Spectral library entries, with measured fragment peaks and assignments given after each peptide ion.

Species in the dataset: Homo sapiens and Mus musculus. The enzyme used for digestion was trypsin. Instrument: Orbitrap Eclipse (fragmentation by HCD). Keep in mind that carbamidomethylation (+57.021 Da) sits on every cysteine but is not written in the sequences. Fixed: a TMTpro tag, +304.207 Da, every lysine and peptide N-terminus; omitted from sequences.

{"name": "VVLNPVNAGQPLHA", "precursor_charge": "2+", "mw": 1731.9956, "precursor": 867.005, "Mz": [138.066,156.077,158.092,169.133,181.108,181.472,181.479,183.149,186.087,197.128,209.103,212.103,223.155,227.114,228.134,232.177,233.180,251.150,260.135,279.145,305.214,311.171,320.208,327.202,340.198,348.203,350.182,365.743,371.167,376.288,382.209,404.283,414.269,419.240,422.204,437.251,439.230,451.320,456.256,463.803,475.356,503.351,547.299,548.282,550.262,556.342,556.845,567.289,588.439,616.435,693.368,702.483,730.477,807.406,827.530,926.597,1003.530,1004.531,1040.640,1041.643,1111.677,1112.680,1168.700,1297.761], "RelativeIntensity": [5,6,4,10,3,12,29,7,14,3,16,3,3,91,5,3,8,6,3,3,15,19,4,4,9,13,9,3,6,26,5,72,5,3,3,30,6,7,5,3,5,54,3,4,3,4,5,7,4,41,3,11,100,4,5,11,4,5,4,6,4,6,4,4], "ann": ["","","internal NA-CO","internal PV-CO","","","","","internal NA","internal PV","y2-H2O","internal NP","internal LH-CO","y2","internal LN","","","internal LH","","","tag ion","internal NPV","","internal VLN","y3","internal PLH","","","internal NAGQ","a1","internal PVNA","b1","","y4-H2O","","y4","internal PVNAG","","","","a2","b2","","y5-NH3","","","","internal PVNAGQ","a3","b3","y7","a4","b4","y8","b5","b6","y10","","b7","","b8","","b9",""]}
Certainty: very high, 99%

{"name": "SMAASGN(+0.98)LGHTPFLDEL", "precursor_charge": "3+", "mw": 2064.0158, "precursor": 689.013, "Mz": [120.081,136.076,149.590,149.595,149.600,149.604,149.610,149.615,149.619,149.624,149.629,167.093,175.119,181.061,181.475,185.056,195.088,197.128,199.071,201.123,217.082,217.133,229.118,230.170,233.128,233.180,239.114,243.134,245.077,245.128,296.136,305.214,388.288,390.304,392.247,418.299,451.320,473.240,505.331,523.287,581.362,594.324,602.311,616.309,643.830,644.819,652.340,652.399,652.835,665.362,666.832,693.339,706.352,718.477,752.392,766.442,809.455,873.449,913.510,923.454,924.442,1037.529,1093.560,1094.547], "RelativeIntensity": [99,39,18,24,21,57,65,33,23,25,13,18,14,18,96,15,15,41,18,15,38,26,17,19,30,13,15,56,46,22,17,52,24,13,44,50,66,25,20,52,23,100,31,34,17,18,13,33,17,74,30,16,14,19,18,63,13,14,20,30,78,33,34,84], "ann": ["immonium F","","","","","","","","","","","","","","","","","","","","","","","","","","","y2-H2O","","","internal GHT","tag ion","","","b1","","","internal PFLD","","b2","","b3","","b10^2","","","","","","b4","b11^2","","b12-H2O^2","","b5","","","","","","b7","b8","","b9"]}
Certainty: very high, 98%

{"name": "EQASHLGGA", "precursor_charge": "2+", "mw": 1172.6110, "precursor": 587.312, "Mz": [147.076,163.098,171.113,179.093,181.477,197.103,204.098,207.088,223.155,225.098,228.134,230.170,233.180,251.150,267.664,281.662,290.162,296.136,305.215,317.181,337.693,338.183,351.691,360.696,397.218,406.223,406.262,406.715,415.228,420.220,429.226,434.257,451.284,451.320,454.241,471.770,485.768,514.279,534.321,541.273,562.316,605.358,612.311,615.343,633.353,650.379,690.375,692.390,702.335,702.374,703.359,719.387,720.385,723.345,829.449,839.432,857.443,1011.547,1012.541,1015.555,1017.558], "RelativeIntensity": [4,1,3,4,6,9,4,1,6,5,1,4,2,8,1,4,2,2,4,4,1,3,2,3,2,10,2,1,29,17,21,18,3,2,6,3,2,3,3,2,27,9,1,1,45,1,3,15,1,45,1,1,100,1,4,2,5,1,3,1,2], "ann": ["y2","","internal LG","","","internal SH-CO","y3","internal SH-H2O","internal HL-CO","internal SH","internal LGG","","","internal HL","","","","internal ASH","tag ion","y4","","internal SHL","","","","","a1","","","b5-H2O^2","b5^2","b1","","","y5","","b6^2","b7^2","a2","y6","b2","a3","y7","b3-H2O","b3","","","a4","","b4-H2O","b4-NH3","","b4","y8-NH3","a5","b5-H2O","b5","","","",""]}
Certainty: very high, 99%

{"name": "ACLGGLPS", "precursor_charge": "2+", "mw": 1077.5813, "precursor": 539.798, "Mz": [120.081,136.076,143.118,175.119,181.474,181.481,185.092,203.103,230.170,232.177,233.180,249.098,254.647,268.645,279.682,305.215,323.225,325.187,348.257,353.698,376.252,390.304,393.278,404.283,418.299,445.273,451.320,508.288,536.283,558.358,562.353,621.372,649.367,706.388,719.420,735.414,763.409,848.498,876.492], "RelativeIntensity": [2,1,1,2,5,2,2,100,3,1,3,1,1,4,2,7,1,2,5,1,20,1,2,1,5,4,3,7,34,1,1,7,11,24,1,9,69,15,7], "ann": ["","","","","","","y2-H2O","y2","","","","","","","","tag ion","","internal GGLP","a1","","b1","","","","","","","a2","b2","","","a3","b3","b4","","a5","b5","a6","b6"]}
Certainty: very high, 99%